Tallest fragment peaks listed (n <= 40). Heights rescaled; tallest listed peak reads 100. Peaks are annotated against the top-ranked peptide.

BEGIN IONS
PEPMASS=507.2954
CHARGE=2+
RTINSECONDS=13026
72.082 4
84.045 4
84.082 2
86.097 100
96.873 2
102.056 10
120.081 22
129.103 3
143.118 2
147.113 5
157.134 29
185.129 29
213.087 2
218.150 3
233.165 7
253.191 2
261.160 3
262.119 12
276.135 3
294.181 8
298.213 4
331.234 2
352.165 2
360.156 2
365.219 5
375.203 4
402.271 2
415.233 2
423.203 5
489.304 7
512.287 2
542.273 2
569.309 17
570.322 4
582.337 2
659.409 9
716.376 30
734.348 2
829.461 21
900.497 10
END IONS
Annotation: 84.082 K-NH3 immonium | 86.097 L/I immonium | 120.081 F immonium | 129.103 y(1)-H2O | 147.113 y(1) | 157.134 a(2) | 185.129 b(2) | 233.165 int(IF-CO) | 261.160 int(IF) | 276.135 int(GFA) | 294.181 y(2) | 298.213 b(3) | 352.165 int(FGF) | 365.219 y(3) | 415.233 y(7)²⁺ | 423.203 int(FGFA) | 512.287 y(4) | 569.309 y(5) | 716.376 y(6) | 829.461 y(7) | 900.497 y(8)
Possible sequences:
  LAIFGFAFK - 99%
Modified residues: none; Chemical formula: C53H76N10O10; Calculated mass: 1012.5746 Da; Matched intensity: 80%; Backbone bonds with an ion: 8 of 8; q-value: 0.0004
Likely also present: FNIPDFEGLSALAK/3 at m/z 507.94, with 218.150 y(2) | 262.119 b(2) | 331.234 y(3) | 375.203 b(3) | 402.271 y(4) | 489.304 y(5) | 659.409 y(7) | 734.348 b(6)

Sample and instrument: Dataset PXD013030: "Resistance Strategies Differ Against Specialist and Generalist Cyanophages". The sample: organism: Synechococcus; treatment: cyanophage infection. The peptides result from digestion with trypsin. Run on Q Exactive, fragmented with HCD.